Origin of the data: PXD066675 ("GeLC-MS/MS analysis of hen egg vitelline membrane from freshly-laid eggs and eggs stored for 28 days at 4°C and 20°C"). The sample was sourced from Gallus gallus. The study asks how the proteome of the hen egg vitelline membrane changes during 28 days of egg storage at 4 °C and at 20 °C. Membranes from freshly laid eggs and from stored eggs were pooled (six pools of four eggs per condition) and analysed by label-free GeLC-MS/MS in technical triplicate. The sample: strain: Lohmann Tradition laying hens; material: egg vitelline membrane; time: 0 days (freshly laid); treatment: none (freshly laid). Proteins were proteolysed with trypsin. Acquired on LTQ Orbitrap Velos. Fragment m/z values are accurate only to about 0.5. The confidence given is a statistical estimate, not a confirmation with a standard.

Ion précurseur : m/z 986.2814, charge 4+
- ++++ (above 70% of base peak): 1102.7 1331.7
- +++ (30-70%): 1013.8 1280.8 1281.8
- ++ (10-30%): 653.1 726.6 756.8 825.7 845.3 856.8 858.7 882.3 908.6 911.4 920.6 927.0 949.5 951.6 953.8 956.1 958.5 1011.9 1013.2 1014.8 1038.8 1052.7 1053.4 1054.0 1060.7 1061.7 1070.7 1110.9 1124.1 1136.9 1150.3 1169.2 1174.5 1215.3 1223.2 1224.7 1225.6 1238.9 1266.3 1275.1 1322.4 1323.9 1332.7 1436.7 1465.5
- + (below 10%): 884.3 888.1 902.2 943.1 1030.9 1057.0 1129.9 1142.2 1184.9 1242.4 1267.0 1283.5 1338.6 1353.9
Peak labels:
1013.8: y9
1070.7: y10 +G
1280.8: y12 +PL
856.8: b8
953.8: b9 +P
1323.9: b13
825.7: b15^2 +YY
1275.1: b23^2
1331.7: b24^2 +L
1436.7: b26^2 +PL
1052.7: y10-H2O or b19^2
1014.8: y9 iso1
1281.8: y12 iso1
Candidates:
1) SIDTVIKVPGVTLYYQGLRVPFTLPLGPSSSSYETR selected as M+1 [weak]
2) SIDTVIKVPGVTLYYQ[Deamidated]GLRVPFTLPLGPSSSSYETR [very weak]